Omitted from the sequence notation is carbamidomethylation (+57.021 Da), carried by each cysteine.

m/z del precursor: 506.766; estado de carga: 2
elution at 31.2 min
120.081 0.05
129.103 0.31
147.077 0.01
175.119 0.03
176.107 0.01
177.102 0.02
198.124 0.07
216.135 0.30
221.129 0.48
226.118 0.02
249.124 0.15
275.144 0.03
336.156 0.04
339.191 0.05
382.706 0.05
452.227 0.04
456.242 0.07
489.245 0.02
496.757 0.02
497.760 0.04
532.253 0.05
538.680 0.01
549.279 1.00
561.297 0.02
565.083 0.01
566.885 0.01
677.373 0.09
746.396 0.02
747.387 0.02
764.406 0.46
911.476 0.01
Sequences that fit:
1) TFSKPGGYR	very strong
Molecular formula: C46H69N13O13; Monoisotopic mass: 1011.5138 Da; Backbone bonds with an ion: 6 of 8; Protein: Guanylate-binding protein 2 (GBP2, P32456); Taxon: Homo sapiens; Neutral mass: 1011.517 Da; Stretches of unproven order: G6-Y8
Annotated peaks: 549.279 is y5, 221.129 is a2, 764.406 is y7, 216.135 is int. SK, 249.124 is b2, 677.373 is y6, 198.124 is int. SK-18, 456.242 is y8^2, 120.081 is imm(F), 339.191 is y6^2, 532.253 is y5-17, 382.706 is y7^2, 336.156 is b3, 452.227 is y4, 497.760 is parent-18^2, 175.119 is y1, 275.144 is y5^2, 747.387 is y7-17, 746.396 is y7-18, 911.476 is y8

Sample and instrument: The sample was taken from Homo sapiens. The data were collected using HCD fragmentation.